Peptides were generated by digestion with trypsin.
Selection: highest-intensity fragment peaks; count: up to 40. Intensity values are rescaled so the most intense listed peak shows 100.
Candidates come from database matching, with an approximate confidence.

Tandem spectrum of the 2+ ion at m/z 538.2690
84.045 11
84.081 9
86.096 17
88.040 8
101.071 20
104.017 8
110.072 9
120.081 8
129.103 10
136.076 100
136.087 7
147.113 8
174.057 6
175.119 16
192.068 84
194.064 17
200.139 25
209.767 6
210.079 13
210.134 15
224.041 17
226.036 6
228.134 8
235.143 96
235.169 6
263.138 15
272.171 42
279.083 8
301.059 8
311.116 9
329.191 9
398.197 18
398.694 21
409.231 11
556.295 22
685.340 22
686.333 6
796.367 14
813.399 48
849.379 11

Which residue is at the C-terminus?
Residue: arginine (R).

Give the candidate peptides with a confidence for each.
YVQEFHPR
ID confidence: 0.99

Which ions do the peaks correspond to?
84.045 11 E-H2O immonium
84.081 9 n/a
86.096 17 n/a
88.040 8 n/a
101.071 20 Q immonium
104.017 8 n/a
110.072 9 H immonium
120.081 8 F immonium
129.103 10 n/a
136.076 100 Y immonium
136.087 7 n/a
147.113 8 n/a
174.057 6 n/a
175.119 16 y1
192.068 84 n/a
194.064 17 n/a
200.139 25 internal VQ-CO
209.767 6 n/a
210.079 13 n/a
210.134 15 n/a
224.041 17 n/a
226.036 6 n/a
228.134 8 internal VQ
235.143 96 a2
235.169 6 n/a
263.138 15 b2
272.171 42 y2
279.083 8 n/a
301.059 8 n/a
311.116 9 n/a
329.191 9 n/a
398.197 18 y6-H2O++
398.694 21 y6-NH3++
409.231 11 y3
556.295 22 y4
685.340 22 y5
686.333 6 n/a
796.367 14 y6-NH3
813.399 48 y6
849.379 11 n/a